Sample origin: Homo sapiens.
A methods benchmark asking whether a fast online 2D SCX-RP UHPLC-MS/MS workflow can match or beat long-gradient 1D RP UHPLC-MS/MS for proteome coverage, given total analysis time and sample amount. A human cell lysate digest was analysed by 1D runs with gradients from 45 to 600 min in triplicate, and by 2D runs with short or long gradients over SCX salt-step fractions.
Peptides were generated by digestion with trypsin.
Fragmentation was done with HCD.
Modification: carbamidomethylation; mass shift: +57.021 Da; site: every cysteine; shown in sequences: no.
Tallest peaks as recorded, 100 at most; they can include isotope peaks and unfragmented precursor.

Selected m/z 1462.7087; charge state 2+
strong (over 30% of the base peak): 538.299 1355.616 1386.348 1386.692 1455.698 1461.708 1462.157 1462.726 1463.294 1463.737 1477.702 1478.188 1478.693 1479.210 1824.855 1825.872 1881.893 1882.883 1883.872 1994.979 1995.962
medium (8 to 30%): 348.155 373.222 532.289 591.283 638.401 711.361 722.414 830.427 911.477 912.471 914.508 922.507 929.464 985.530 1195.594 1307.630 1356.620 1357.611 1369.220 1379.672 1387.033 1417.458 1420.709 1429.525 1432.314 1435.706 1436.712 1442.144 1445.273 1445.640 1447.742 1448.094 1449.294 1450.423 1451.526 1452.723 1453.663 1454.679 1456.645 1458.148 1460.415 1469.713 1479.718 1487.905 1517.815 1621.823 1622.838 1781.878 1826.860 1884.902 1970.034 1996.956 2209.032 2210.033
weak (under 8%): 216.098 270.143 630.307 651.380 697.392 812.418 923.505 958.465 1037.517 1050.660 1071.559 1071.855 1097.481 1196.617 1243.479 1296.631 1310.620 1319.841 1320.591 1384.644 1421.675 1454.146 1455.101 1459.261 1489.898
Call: SLSVNTLDVLGPCLVCGTDAEAIYVTR selected as M+1 (90%)
PTMs: only the fixed ones
Monoisotopic mass: 2922.4467 Da
Backbone bonds with an ion: 13 of 26
Protein: Nucleoporin Nup43 (NUP43, Q8NFH3)
Protein positions: 350-376
Taxon: Homo sapiens
Measured neutral mass: 2923.403 Da (M+1 peak)
Order taken from the database: S1-L7, P12-L14, G17-T18, A20-E21, Y24-R27
Explained peaks: 1882.88: y17 13C; 1881.89: y17; 1824.86: y16; 1825.87: y16 13C; 1994.98: y18; 1883.87: y17 13C2; 538.30: y4; 1355.62: y12; 1356.62: y12 13C; 1195.59: y11; 922.51: y8; 1826.86: y16 13C2; 911.48: b9-H2O; 2210.03: y20 13C; 722.41: y6; 830.43: b8; 1454.68: y13; 2209.03: y20; 1452.72: b14-NH3; 812.42: b8-H2O; 651.38: y5; 923.51: y8 13C; 1037.52: y9; 697.39: b7-H2O; 270.14: b3-H2O